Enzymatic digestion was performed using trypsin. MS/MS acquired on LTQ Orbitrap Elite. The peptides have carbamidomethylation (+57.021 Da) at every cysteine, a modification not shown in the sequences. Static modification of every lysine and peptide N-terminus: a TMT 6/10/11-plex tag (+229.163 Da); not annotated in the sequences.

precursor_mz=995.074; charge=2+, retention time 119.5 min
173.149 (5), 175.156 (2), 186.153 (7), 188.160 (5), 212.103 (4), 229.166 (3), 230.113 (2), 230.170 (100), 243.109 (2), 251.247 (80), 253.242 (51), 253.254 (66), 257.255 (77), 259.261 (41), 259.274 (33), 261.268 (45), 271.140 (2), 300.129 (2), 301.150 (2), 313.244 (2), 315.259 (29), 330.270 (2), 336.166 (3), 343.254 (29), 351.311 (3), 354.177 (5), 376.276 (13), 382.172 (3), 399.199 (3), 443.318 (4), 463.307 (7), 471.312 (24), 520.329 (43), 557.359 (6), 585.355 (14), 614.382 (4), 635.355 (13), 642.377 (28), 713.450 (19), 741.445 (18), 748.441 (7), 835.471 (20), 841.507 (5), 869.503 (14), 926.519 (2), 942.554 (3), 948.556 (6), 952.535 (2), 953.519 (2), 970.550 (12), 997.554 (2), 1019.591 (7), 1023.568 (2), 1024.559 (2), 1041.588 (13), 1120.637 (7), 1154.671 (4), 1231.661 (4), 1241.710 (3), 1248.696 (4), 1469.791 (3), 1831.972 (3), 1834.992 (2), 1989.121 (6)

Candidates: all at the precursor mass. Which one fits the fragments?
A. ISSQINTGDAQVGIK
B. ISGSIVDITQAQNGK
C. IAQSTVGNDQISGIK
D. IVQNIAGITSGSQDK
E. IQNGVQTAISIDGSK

Option E: IQNGVQTAISIDGSK. b and y ions matched to peaks: 3 for A, 2 for B, 2 for C, 2 for D and 20 for E.

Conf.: 99%
Ions assigned:
- y1, 376.276
- y2, 463.307
- y3, 520.329
- y4, 635.355
- y5, 748.441
- y6, 835.471
- y7, 948.556
- y8, 1019.591
- y9, 1120.637
- y10, 1248.696
- b1, 343.254
- b2, 471.312
- b3, 585.355
- b4, 642.377
- b5, 741.445
- b6, 869.503
- b7, 970.550
- b8, 1041.588
- b9, 1154.671
- b10, 1241.710
- y10-NH3, 1231.661
- b7-H2O, 952.535
- b7-NH3, 953.519
- b8-H2O, 1023.568
- b8-NH3, 1024.559
- a1, 315.259
- a2, 443.318
- a3, 557.359
- a4, 614.382
- a5, 713.450
- a6, 841.507
- a7, 942.554
- internal-NGV, 271.140
- internal-QNG, 300.129
- internal-QTA, 301.150
- internal-QNGV, 399.199
- cleaved tag, 230.170